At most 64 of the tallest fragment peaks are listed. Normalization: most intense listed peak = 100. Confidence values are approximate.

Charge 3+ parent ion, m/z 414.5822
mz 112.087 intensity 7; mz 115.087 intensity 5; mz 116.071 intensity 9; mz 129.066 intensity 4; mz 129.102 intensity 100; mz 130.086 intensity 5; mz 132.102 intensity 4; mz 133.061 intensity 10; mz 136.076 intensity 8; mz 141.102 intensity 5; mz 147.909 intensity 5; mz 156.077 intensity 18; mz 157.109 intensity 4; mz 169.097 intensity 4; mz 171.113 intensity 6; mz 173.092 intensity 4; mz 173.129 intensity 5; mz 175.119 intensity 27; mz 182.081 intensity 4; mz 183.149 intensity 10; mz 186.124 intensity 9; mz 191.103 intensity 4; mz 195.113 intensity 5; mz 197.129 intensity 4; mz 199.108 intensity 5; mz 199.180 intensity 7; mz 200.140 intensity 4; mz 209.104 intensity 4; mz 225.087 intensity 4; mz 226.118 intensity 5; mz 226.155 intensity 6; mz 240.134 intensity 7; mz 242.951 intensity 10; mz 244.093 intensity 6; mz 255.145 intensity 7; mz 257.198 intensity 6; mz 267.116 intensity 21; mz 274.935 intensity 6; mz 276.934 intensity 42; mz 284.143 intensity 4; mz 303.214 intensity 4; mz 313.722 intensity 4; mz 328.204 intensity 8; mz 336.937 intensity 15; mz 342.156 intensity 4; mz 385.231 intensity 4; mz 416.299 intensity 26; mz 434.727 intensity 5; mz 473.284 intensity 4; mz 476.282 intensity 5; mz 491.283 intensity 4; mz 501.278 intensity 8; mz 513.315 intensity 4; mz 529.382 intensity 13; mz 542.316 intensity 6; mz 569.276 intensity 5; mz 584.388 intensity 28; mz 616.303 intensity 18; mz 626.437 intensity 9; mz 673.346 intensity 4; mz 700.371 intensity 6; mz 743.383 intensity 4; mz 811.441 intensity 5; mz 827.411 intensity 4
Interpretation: RKSEDPILKR
Match probability: 99%
Next best: none in contention
Modified residues: none
Elemental formula: C53H96N18O16
Monoisotopic mass: 1240.7252 Da
Error: -0.3 ppm
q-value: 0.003
Protein: Sphingosine-1-phosphate lyase (spl-1, Q9Y194)
Position in protein: 53-62
Taxon: Caenorhabditis elegans
Observed mass: 1240.725 Da
Termini: one end was not made by the enzyme
What each peak is: 112.087 [imm R-NH3] | 157.109 [y1-H2O] | 175.119 [y1] | 200.140 [y3-NH3 2+] | 303.214 [y2] | 313.722 [y5 2+] | 416.299 [y3] | 473.284 [a4] | 501.278 [b4] | 529.382 [y4] | 616.303 [b5] | 626.437 [y5]

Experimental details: Organism of origin: Caenorhabditis elegans. Experimental condition: strain: syp-4::ha(ie29); gfp::cosa-1(meIs8); genotype: HA-tagged SYP-4, GFP-tagged COSA-1; material: meiotic nuclei from germline; time: young adult (48 hours after L1); medium: peptone-enriched nematode growth medium with E. coli OP50; treatment: bait: anti-HA antibody (SYP-4::HA); extract: anti-HA immunoprecipitation, in-gel digestion. The enzyme used for digestion was chymotrypsin.